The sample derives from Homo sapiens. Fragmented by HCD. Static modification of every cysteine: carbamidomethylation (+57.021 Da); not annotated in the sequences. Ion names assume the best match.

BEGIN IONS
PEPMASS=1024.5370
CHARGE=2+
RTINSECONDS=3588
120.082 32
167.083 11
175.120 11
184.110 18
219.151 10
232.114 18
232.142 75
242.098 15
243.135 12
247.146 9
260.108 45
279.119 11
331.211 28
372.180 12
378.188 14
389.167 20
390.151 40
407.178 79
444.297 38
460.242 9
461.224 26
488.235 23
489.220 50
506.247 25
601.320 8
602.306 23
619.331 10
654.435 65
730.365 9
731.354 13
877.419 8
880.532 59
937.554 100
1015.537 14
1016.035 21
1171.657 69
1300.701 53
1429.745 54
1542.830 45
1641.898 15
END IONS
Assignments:
- y1, 175.120
- y2, 232.142
- y3, 331.211
- y4, 444.297
- y6, 654.435
- y8, 880.532
- y9, 937.554
- y11, 1171.657
- y12, 1300.701
- y13, 1429.745
- y14, 1542.830
- y15, 1641.898
- b2, 260.108
- b3, 407.178
- b4, 506.247
- b5, 619.331
- b7, 877.419
- b2-H2O, 242.098
- b3-H2O, 389.167
- b3-NH3, 390.151
- b4-H2O, 488.235
- b4-NH3, 489.220
- b5-H2O, 601.320
- b5-NH3, 602.306
- b6-H2O, 730.365
- b6-NH3, 731.354
- a2, 232.114
- p-H2O 2+, 1015.537
- int. FV-CO, 219.151
- int. LE, 243.135
- int. FV, 247.146
- int. MF, 279.119
- int. LEE, 372.180
- int. MFV, 378.188
- F immonium, 120.082
- p-H2O 2+ M+1, 1016.035
Hits: {"QMFVLEEFSGPEPILVGR": 0.99}
Molecular formula: C94H146N22O27S; Monoisotopic mass: 2047.0448 Da; Mass error: +7.1 ppm; Bond coverage: 13 of 17; Source protein: Cadherin-8 (CDH8, P55286); Protein positions: 67-84; Observed mass: 2047.059 Da